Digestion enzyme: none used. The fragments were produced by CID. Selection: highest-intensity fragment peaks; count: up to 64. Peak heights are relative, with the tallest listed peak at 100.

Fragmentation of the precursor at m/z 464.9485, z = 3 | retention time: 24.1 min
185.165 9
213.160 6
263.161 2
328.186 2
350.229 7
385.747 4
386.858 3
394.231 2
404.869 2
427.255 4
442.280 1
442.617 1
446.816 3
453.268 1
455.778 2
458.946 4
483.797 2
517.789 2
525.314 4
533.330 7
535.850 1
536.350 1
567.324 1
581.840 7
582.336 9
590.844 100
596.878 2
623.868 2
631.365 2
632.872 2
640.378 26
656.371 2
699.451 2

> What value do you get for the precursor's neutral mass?
Evaluating 3 × (m/z − 1.00728) gives 1391.824 Da.

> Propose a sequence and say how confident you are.
IVDVKANKHQIK, confident, 99%

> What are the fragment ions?
525.314 -> y4+, 263.161 -> y4++, 483.797 -> y8++, 533.330 -> y9++, 590.844 -> y10++, 394.231 -> y10+++, 640.378 -> y11++, 213.160 -> b2+, 328.186 -> b3+, 427.255 -> b4+, 567.324 -> b10++, 623.868 -> b11++, 581.840 -> y10-H2O++, 582.336 -> y10-NH3++, 185.165 -> a2+, 458.946 -> prec-H2O+++, 442.280 -> internal KANK